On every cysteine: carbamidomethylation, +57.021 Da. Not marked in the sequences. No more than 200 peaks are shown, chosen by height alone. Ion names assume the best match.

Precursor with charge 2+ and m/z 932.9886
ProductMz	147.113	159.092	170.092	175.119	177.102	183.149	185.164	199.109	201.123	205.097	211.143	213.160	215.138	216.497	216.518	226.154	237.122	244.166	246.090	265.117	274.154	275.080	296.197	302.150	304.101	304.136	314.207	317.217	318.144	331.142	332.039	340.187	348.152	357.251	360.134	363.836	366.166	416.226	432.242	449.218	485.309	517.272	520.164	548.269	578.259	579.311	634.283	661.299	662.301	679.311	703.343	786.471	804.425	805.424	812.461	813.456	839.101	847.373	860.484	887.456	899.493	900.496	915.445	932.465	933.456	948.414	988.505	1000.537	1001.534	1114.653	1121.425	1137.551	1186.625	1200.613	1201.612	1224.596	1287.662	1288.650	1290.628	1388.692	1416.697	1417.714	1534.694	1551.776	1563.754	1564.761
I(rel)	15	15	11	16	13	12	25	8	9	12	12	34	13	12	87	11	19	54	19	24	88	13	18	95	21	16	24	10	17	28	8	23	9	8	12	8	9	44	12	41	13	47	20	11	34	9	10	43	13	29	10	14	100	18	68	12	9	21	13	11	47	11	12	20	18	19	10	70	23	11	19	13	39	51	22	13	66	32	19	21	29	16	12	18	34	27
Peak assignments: y1 +K at 147.113, y2 +P at 244.166, y3 +I at 357.251, y4 +Q at 485.309, y7 +LFD at 860.484, y10 +PQD at 1200.613, y11 +S at 1287.662, y12 +T at 1388.692, y13 +Y at 1551.776, b2 +VL at 213.160, b3 +T at 314.207, y2-H2O at 226.154, b3-H2O at 296.197, a2 at 185.164, y10 iso1 at 1201.612
Proposed sequence: VLTYTSPQDLFDQIPK [very strong]
Molecular formula: C86H133N19O27
Calculated mass: 1863.9618 Da
Mass error: +0.4 ppm
Observed mass: 1863.963 Da

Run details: The sample was prepared from Bos taurus. Sample details: material: anterior pituitary; time: 21 weeks of age. Proteolysis was carried out with trypsin. MS2 spectra: HCD, acquired on Q Exactive HF.